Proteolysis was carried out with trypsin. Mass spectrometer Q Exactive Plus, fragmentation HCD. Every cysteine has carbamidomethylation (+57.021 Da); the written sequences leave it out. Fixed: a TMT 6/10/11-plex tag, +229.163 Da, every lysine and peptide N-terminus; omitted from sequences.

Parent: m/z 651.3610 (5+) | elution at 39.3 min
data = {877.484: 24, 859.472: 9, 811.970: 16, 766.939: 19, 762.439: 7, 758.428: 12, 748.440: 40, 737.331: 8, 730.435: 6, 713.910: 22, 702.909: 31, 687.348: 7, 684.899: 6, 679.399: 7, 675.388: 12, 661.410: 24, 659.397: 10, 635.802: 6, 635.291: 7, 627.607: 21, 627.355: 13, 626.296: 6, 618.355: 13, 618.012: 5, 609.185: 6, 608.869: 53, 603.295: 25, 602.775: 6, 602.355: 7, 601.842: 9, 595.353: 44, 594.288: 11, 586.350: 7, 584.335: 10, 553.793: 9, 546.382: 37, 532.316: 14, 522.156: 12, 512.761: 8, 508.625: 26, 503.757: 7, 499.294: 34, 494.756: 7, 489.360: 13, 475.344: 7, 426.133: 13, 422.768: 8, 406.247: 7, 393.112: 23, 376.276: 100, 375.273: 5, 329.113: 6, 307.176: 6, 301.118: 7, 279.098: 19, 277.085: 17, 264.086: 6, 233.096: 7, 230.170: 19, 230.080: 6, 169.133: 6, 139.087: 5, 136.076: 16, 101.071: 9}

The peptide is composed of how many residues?
21 residues.

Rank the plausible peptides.
EQKPFTPAS(+79.97)PVQSTPSKPSDK
Estimated probability: 0.90
Also possible: EQKPFT(+79.97)PASPVQSTPSKPSDK (prob. 0.10)

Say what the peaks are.
101.071	immonium Q
230.170	cleaved tag
376.276	y1
406.247	y7+++
422.768	b3++
586.350	b6-H2O++
595.353	b6++
608.869	y7++
659.397	y8++
675.388	y4
679.399	b8++
702.909	y9++
713.910	b9-H3PO4++
758.428	y10-NH3++
762.439	b10-H3PO4++
766.939	y10++
811.970	b11-H3PO4++

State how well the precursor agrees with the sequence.
+2.2 ppm, based on a calculated m/z of 651.3596.

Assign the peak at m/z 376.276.
m/z 376.276 represents y1, namely the last residue (K), charge 1+.

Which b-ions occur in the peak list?
b3, b6 and b8.